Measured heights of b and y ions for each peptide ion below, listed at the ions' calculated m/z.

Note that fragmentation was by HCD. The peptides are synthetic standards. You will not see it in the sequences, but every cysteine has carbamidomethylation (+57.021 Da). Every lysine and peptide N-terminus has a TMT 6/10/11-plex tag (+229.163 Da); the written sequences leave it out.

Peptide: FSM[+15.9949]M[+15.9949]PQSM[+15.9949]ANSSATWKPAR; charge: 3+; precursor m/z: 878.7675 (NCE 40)
175.119 629 y1+
246.156 30 y2+
343.209 999 y3+
350.737 80 y4++
377.239 599 b1+
443.777 180 y5++
464.271 719 b2+
494.301 80 y6++
529.819 170 y7++
573.335 200 y8++
611.306 659 b3+
616.851 130 y9++
673.873 130 y10++
700.467 280 y4+
709.391 190 y11++
758.341 330 b4+
826.425 60 y13++
886.546 310 y5+
938.980 80 y15++
983.453 50 b6+
987.594 320 y6+
1058.631 340 y7+
1145.663 430 y8+
1232.695 430 y9+
1346.738 340 y10+
1417.775 300 y11+

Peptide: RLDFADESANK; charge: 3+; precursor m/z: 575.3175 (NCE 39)
193.639 70 b1++
250.181 10 b2++
307.695 999 b3++
376.276 240 y1+
381.229 70 b4++
386.271 40 b1+
416.748 80 b5++
474.261 699 b6++
490.319 330 y2+
499.355 10 b2+
538.782 130 b7++
561.356 190 y3+
582.298 80 b8++
614.382 80 b3+
617.817 20 b9++
648.388 160 y4+
761.451 20 b4+
777.430 90 y5+
832.488 20 b5+
892.457 30 y6+
947.515 60 b6+
963.494 10 y7+
1076.557 10 b7+
1110.563 20 y8+

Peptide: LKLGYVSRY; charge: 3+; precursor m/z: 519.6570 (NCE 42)
182.081 110 y1+
338.182 50 y2+
343.254 240 b1+
350.760 240 b2++
407.302 140 b3++
425.214 100 y3+
429.229 40 y7++
435.812 719 b4++
517.344 999 b5++
524.283 170 y4+
566.878 350 b6++
607.858 150 y8++
610.394 340 b7++
687.346 50 y5+
744.367 290 y6+
857.452 240 y7+
1033.681 40 b5+
1214.709 50 y8+

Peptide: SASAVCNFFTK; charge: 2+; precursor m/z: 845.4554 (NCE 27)
317.202 370 b1+
376.276 999 y1+
388.239 549 b2+
475.271 400 b3+
477.323 500 y2+
546.308 719 b4+
624.392 410 y3+
645.377 859 b5+
771.460 290 y4+
805.408 260 b6+
885.503 280 y5+
919.451 290 b7+
1045.534 629 y6+
1066.519 170 b8+
1144.602 350 y7+
1215.639 250 y8+
1302.671 190 y9+

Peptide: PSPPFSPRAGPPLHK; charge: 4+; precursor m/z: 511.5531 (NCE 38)
257.171 380 y2++
376.276 420 y1+
410.766 20 y5++
414.255 190 b2+
474.795 20 y7++
511.308 30 b3+
511.635 30 y12+++
513.335 370 y2+
543.986 40 y13+++
548.311 20 b8++
583.830 10 b9++
601.372 40 y9++
612.340 999 b10++
626.419 50 y3+
644.888 40 y10++
660.867 50 b11++
709.393 50 b12++
718.422 30 y11++
723.471 30 y4+
755.429 20 b5+
765.935 110 b13++
766.949 100 y12++
815.475 20 y13++
842.461 10 b6+
858.991 20 y14++

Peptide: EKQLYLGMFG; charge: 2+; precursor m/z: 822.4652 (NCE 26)
223.108 80 y2+
354.148 20 y3+
359.213 30 b1+
411.170 10 y4+
524.254 30 y5+
560.842 250 b5++
617.384 539 b6++
645.895 559 b7++
687.317 10 y6+
711.415 999 b8++
716.471 20 b2+
784.949 689 b9++
844.529 20 b3+
957.613 40 b4+
1120.677 60 b5+
1233.761 30 b6+
1285.718 10 y9+
1290.782 20 b7+
1421.823 20 b8+

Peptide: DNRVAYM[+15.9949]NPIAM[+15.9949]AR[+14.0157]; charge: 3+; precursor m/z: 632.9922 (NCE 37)
189.135 490 y1+
260.172 190 y2+
308.174 270 b3++
344.694 50 y6++
345.197 999 b1+
357.708 60 b4++
393.227 190 b5++
407.207 20 y3+
459.240 50 b2+
474.759 220 b6++
478.244 120 y4+
548.276 120 b7++
591.328 699 y5+
605.298 440 b8++
615.341 40 b3+
653.824 120 b9++
688.381 150 y6+
710.366 110 b10++
745.885 150 b11++
776.890 30 y13++
802.424 50 y7+
948.510 50 b6+